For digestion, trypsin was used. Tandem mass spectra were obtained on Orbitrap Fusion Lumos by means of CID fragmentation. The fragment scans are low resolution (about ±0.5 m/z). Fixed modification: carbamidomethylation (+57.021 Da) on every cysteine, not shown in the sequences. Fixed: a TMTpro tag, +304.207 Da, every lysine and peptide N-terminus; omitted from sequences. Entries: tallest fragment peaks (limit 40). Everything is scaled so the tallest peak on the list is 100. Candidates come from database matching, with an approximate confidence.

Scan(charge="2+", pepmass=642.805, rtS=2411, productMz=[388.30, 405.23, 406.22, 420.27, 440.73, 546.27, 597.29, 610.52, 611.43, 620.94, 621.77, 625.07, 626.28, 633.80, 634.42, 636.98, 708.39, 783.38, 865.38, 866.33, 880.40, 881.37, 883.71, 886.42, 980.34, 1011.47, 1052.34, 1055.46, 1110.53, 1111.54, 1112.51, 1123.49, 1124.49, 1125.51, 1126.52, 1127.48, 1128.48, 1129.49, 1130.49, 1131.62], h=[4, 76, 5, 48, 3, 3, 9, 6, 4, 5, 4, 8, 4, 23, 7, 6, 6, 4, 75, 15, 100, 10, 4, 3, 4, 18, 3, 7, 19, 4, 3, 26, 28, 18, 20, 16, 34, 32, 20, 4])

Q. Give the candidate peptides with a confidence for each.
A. DGCAGDMVR 95%

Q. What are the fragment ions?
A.
388.30  y3-NH3
405.23  y3
406.22  y3 isotope
420.27  b1
633.80  precursor-H2O^2+
708.39  b4
865.38  y8
866.33  y8 isotope
880.40  b6
881.37  b6 isotope
1011.47  b7
1110.53  b8
1111.54  b8 isotope

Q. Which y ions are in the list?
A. y3 and y8.

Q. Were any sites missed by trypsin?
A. Zero.

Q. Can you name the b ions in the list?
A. b1, b4, b6, b7 and b8.

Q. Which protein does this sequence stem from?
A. RING-type E3 ubiquitin transferase (Dzip3, D4A1V8), residues 317 to 325.